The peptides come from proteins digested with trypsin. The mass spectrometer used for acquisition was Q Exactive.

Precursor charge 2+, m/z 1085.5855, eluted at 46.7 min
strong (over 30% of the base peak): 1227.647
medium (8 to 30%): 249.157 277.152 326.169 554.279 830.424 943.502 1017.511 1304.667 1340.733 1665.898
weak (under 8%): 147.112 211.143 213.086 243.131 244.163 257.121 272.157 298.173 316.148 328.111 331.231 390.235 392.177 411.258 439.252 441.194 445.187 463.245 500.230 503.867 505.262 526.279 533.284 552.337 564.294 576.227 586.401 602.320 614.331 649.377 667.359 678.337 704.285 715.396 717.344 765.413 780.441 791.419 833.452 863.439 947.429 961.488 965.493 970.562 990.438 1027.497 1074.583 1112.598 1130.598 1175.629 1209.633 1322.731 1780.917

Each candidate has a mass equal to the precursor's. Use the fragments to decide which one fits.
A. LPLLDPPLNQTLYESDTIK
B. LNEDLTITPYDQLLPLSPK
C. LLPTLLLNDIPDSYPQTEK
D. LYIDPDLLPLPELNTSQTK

D; LYIDPDLLPLPELNTSQTK. How many b and y ions match? 3 for A, 2 for B, 4 for C and 20 for D.

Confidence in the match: very strong, 99%
Explained peaks: [(147.112, "y1"), (463.245, "y4"), (564.294, "y5"), (678.337, "y6"), (791.419, "y7"), (1017.511, "y9"), (1130.598, "y10"), (1227.647, "y11"), (614.331, "y11^2"), (1340.733, "y12"), (1665.898, "y15"), (833.452, "y15^2"), (1780.917, "y16"), (277.152, "b2"), (390.235, "b3"), (505.262, "b4"), (602.320, "b5"), (717.344, "b6"), (830.424, "b7"), (943.502, "b8"), (1209.633, "y11-H2O"), (1322.731, "y12-H2O"), (249.157, "a2"), (211.143, "LP internal"), (213.086, "DP internal"), (243.131, "EL internal"), (326.169, "IDP internal"), (328.111, "DPD internal"), (392.177, "YID internal"), (439.252, "PDLL internal"), (441.194, "IDPD internal")]
Likely interfering peptide: SDLEMQYETLQEELMALK (2+), giving b3 316.148, y3 331.231, b4 445.187, b5 576.227, b6 704.285, y8 961.488, y9 1074.583, y10 1175.629, y11 1304.667